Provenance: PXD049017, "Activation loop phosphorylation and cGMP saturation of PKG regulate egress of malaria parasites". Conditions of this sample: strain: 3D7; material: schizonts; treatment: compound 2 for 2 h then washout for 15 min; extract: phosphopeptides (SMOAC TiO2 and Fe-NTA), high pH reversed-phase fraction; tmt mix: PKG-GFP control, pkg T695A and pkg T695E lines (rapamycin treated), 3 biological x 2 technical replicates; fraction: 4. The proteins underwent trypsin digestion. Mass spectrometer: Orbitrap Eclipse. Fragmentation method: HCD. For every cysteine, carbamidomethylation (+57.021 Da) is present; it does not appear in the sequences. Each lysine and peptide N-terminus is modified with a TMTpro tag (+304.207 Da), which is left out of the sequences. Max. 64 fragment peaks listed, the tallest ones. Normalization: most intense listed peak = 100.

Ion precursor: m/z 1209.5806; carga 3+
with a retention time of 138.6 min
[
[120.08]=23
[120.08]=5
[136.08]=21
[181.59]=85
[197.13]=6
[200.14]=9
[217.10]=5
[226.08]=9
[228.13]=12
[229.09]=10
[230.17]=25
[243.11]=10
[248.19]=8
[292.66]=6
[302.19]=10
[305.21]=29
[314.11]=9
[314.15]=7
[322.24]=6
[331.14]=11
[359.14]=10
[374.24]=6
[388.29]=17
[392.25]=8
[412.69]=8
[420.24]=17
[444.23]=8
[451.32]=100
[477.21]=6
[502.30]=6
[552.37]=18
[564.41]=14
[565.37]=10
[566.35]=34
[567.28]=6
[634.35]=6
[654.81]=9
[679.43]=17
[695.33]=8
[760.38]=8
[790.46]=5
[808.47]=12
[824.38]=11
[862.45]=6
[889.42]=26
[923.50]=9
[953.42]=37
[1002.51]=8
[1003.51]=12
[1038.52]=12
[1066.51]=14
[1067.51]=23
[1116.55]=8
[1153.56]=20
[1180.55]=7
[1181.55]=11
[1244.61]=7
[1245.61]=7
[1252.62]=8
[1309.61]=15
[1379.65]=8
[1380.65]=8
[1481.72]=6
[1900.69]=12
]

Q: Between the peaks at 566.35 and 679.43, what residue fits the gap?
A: A residue mass of 113.08, that of leucine or isoleucine (L/I), matches the observed gap of 113.08.

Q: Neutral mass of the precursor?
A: 3625.720 Da, found by subtracting 1.00728 from the m/z and multiplying the difference by 3.

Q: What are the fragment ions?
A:
y1 451.32
y2 566.35
y3 679.43
y4 808.47
y5 923.50
y6 1038.52
y7 1153.56
y8 1252.62
b1 420.24
b2 567.28
b3 695.33
b4 824.38
b5 953.42
b6 1066.51
b7 1180.55
b9 1379.65
y4-H2O 790.46
b4-CH4SO 760.38
b5-CH4SO 889.42
b6-CH4SO 1002.51
b7-CH4SO 1116.55
b8-CH4SO 1244.61
a1 392.25
int. NQA 314.15
imm. F 120.08
tag ion 305.21
b8-CH4SO isotope 1245.61
b9 isotope 1380.65

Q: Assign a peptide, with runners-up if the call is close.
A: DM(ox)QEEINQALS(ph)FNLINNVDDDEIDK 90%

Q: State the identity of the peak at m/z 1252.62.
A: That's y8 at m/z 1252.62, in other words the last 8 residues (VDDDEIDK), charge 1+.

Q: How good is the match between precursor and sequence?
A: Compared with the calculated m/z (1209.5737), the error amounts to +5.7 ppm.

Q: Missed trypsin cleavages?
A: Zero missed sites.

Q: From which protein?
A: Vacuolar-sorting protein SNF7, putative (PF3D7_1243500, A0A144A0N0), residues 144 to 168.